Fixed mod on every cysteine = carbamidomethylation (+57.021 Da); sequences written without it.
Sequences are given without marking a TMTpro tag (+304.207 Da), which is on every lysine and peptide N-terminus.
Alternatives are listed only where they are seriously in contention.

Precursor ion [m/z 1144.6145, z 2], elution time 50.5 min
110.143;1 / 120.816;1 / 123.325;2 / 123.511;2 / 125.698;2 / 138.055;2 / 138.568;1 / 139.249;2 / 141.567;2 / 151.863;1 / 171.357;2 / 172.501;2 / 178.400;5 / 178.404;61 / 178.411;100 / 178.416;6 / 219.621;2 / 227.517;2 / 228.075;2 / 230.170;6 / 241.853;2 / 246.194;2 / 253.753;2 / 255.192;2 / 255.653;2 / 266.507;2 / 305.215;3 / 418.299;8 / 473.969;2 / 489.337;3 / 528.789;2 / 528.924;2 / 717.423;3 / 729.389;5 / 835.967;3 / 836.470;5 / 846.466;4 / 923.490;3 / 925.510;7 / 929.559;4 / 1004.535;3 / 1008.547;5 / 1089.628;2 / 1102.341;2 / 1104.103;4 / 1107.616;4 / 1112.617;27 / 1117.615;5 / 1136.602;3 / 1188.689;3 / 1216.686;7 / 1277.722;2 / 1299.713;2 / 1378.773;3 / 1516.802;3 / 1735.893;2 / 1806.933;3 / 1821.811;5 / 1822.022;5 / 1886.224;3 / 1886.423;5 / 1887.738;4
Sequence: LANNETGIVM[Oxidation]PVPEISQR, fairly confident
Modified residues: oxidation on M10 | Molecular formula: C92[13C]7H167N25[15N]2O32S | Calculated mass: 2287.2167 Da | Explained intensity: 27% | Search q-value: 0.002 | Protein's organism: Homo sapiens
Interpreted peaks: 729.389: y6; 925.510: y8; 418.299: b1; 489.337: b2; 717.423: b4; 846.466: b5; 1004.535: b7; 1117.615: b8; 1216.686: b9; 1008.547: y9-64; 1107.616: y10-64; 1277.722: y12-64; 1378.773: y13-64; 1735.893: y16-64; 1806.933: y17-64; 1089.628: a8; 1188.689: a9; 1112.617: parent-64^2+; 305.215: tag ion

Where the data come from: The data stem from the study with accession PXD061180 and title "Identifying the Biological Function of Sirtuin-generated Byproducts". The analysed material came from Homo sapiens. Recorded for this sample: strain: HCT116; material: cell lysate; extract: soluble fraction after 48-58 °C heat gradient; multiplexed treatments: water control, O-acetyl-ADP-ribose, ADP-ribose, nicotinamide, NAD, AMP (1 mM each). The proteins had been digested by trypsin. Fragmentation: HCD; instrument: Orbitrap Fusion Lumos.